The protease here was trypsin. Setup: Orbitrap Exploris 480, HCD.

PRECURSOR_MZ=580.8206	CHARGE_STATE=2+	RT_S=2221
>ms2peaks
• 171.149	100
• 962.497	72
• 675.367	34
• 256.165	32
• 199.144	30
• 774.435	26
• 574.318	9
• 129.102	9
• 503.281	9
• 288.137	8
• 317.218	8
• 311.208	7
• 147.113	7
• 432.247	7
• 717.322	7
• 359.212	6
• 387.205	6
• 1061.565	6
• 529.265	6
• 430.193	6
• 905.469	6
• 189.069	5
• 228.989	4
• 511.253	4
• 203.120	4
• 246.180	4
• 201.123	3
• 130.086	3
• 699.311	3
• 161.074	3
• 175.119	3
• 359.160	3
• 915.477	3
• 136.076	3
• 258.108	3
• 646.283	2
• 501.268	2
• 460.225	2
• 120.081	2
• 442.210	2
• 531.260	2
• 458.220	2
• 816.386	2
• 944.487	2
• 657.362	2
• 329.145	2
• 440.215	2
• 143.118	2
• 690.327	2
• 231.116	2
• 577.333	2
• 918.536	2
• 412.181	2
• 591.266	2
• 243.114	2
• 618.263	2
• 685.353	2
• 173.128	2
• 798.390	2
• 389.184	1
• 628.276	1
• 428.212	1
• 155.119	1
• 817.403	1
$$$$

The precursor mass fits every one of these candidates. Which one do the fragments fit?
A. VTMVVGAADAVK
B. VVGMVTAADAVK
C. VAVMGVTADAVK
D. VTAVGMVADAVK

B, which is VVGMVTAADAVK. Totals of matched b and y ions: 9 for A, 14 for B, 7 for C and 8 for D.

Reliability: confident, 99%
Peak annotations: 129.102 y1-18 | 130.086 y1-17 | 147.113 y1 | 161.074 int. GM-28 | 171.149 a2 | 173.128 int. VT-28 | 189.069 int. GM | 199.144 b2 | 201.123 int. VT | 203.120 int. MV-28 | 231.116 int. MV | 246.180 y2 | 256.165 b3 | 258.108 int. AAD | 288.137 int. VGM | 317.218 y3 | 329.145 int. AADA | 359.212 a4 | 387.205 b4 | 389.184 int. GMVT | 432.247 y4 | 503.281 y5 | 574.318 y6 | 657.362 y7-18 | 675.367 y7 | 774.435 y8 | 905.469 y9 | 944.487 y10-18 | 962.497 y10 | 1061.565 y11